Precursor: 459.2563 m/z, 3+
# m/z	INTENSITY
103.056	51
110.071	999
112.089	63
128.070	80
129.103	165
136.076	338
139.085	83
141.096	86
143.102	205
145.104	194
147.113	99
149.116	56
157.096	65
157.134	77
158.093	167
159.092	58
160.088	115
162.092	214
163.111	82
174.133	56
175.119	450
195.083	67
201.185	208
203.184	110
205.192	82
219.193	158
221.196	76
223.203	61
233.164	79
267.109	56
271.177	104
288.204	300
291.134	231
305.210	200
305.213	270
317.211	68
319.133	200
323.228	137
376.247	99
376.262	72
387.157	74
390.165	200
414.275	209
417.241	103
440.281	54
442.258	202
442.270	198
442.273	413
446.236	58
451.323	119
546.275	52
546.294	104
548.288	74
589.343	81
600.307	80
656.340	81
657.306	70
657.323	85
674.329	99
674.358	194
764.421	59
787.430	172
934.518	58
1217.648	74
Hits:
1. [iTRAQ8plex]-HFLQEELR (99%)
Modified residues: an iTRAQ 8-plex tag on the N-terminus
Molecular formula: C55[13C]7H98N17[15N]O17
Precursor error: -6.7 ppm
Bond coverage: 7 of 7
Source protein: GRAM domain-containing protein (GRAMD4, A0ABI8AAA4)
Residues: 164-171
Organism: Felis catus
Observed mass: 1374.747 Da
Order taken from the database: none
Marked peaks: imm(H) 110.071, imm(R-NH3) 112.089, y1-NH3 158.093, y1 175.119, y2-NH3 271.177, y2 288.204, tag ion 305.213, a1 414.275, y3 417.241, b1 442.270, y4 546.294, b2 589.343, y5-H2O 656.340, y5-NH3 657.323, y5 674.358, y6 787.430

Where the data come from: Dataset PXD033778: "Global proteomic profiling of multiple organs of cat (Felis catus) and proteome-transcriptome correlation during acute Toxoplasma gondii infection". Organism of origin: Felis catus. Sample details: time: 7 days post-infection. The digestion used trypsin. Instrument = TripleTOF 5600.